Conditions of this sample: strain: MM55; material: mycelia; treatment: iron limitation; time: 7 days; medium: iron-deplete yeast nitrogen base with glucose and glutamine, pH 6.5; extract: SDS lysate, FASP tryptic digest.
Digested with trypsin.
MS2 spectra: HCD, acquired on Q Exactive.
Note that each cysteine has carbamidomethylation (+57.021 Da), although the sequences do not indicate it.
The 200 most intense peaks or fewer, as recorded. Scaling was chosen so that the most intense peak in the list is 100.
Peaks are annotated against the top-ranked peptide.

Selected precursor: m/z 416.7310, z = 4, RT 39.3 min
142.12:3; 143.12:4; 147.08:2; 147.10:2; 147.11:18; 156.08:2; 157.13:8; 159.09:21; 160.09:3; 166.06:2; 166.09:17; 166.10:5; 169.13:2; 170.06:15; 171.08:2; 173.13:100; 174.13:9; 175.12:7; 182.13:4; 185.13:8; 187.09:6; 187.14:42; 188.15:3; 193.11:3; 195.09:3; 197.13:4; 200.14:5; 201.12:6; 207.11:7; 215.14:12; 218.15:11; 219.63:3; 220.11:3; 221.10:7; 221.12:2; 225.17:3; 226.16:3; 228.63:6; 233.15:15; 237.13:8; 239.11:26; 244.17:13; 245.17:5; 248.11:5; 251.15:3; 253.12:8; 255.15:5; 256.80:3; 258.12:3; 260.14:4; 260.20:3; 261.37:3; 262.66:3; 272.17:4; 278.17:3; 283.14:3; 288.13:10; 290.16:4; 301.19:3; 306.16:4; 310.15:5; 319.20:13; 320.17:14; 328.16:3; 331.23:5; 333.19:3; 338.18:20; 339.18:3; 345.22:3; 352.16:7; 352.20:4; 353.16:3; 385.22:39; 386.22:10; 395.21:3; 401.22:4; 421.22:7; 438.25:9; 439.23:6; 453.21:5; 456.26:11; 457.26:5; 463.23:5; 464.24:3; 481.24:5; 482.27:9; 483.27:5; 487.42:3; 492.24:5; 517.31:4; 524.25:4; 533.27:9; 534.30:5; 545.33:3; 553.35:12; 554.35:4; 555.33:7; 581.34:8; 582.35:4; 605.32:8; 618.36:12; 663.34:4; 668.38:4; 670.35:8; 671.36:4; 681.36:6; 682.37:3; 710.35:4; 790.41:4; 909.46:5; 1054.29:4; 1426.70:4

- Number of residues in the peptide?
  Its length is 15 residues.

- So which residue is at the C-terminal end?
  Lysine (K)

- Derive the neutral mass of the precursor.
  Neutral mass = 4 × (m/z − 1.00728) = 1662.895 Da.

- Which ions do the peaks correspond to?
  a(2): 173.13
internal-SLH: 338.18
y(1): 147.11
internal-SLH-H2O: 320.17
y(3): 319.20
y(4): 456.26
y(2): 218.15
y(4)-H2O: 438.25
a(2) isotope: 174.13
y(6): 670.35
y(5): 555.33
internal-DVH: 352.16
b(2): 201.12
y(4)-NH3: 439.23
y(4)++: 228.63
internal-HTA: 310.15
y(2)-H2O: 200.14
internal-HTLE: 481.24
internal-DVHT: 453.21
y(4) isotope: 457.26
internal-LHT: 352.20
y(6) isotope: 671.36
y(5)++: 278.17
internal-SLH isotope: 339.18
internal-DVH isotope: 353.16
y(4)-H2O++: 219.63
y(3)-H2O: 301.19

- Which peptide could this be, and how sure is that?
  SISLHTLELDVHTAK
Confidence: 0.99

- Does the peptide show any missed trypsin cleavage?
  None present.

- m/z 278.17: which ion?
  m/z 278.17 is identified as y(5)++, representing the last 5 residues (VHTAK), charge 2+.

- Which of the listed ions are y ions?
  y1, y2, y3, y4, y5 and y6.

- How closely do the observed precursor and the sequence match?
  Theoretical m/z 416.7308; mass error +0.5 ppm.